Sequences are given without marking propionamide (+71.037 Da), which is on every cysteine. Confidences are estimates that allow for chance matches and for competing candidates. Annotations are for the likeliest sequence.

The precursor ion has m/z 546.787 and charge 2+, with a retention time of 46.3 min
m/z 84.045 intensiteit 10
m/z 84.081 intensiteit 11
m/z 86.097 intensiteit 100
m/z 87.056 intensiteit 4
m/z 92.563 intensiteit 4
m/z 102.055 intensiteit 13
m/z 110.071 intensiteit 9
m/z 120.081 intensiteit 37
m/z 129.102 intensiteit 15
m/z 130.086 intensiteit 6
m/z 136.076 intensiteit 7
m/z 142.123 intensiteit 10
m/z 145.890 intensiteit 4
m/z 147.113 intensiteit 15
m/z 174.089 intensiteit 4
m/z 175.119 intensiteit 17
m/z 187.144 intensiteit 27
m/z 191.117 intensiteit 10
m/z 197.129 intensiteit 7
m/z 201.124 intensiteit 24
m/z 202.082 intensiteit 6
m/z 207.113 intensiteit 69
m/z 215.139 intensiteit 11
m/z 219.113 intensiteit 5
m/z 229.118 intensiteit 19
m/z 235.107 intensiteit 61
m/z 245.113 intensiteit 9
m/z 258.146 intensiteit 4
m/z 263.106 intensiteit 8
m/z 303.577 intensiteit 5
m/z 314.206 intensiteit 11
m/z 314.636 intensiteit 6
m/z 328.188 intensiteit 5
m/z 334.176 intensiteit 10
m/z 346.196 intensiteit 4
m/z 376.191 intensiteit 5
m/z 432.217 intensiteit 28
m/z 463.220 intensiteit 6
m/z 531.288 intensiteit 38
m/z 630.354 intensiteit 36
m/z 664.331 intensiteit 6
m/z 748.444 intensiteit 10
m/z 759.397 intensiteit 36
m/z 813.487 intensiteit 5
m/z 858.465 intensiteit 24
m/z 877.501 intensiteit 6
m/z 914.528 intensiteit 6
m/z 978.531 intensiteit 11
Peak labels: y1 = 175.119, y4 = 432.217, y5 = 531.288, y6 = 630.354, y7 = 759.397, y8 = 858.465, b2 = 235.107, b3 = 334.176, b4 = 463.220, a2 = 207.113, internal VE-CO = 201.124, internal VE = 229.118, internal VEV = 328.188, imm(E-H2O) = 84.045, imm(E) = 102.055, imm(F) = 120.081
Top candidate: SFVEVVGAER [almost certain, 99%]
Modifications: none | Molecular formula: C48H77N13O16 | Calculated monoisotopic mass: 1091.5611 Da | Matched intensity: 55% | Backbone bonds with an ion: 6 of 9 | Organism: Bos taurus | Residues whose order the peaks leave open: S1-F2, G7-E9

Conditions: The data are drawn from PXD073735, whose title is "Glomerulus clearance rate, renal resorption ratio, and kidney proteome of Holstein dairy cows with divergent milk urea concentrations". Sample source (organism): Bos taurus. Protease used: trypsin. Analysis was carried out on Q Exactive HF.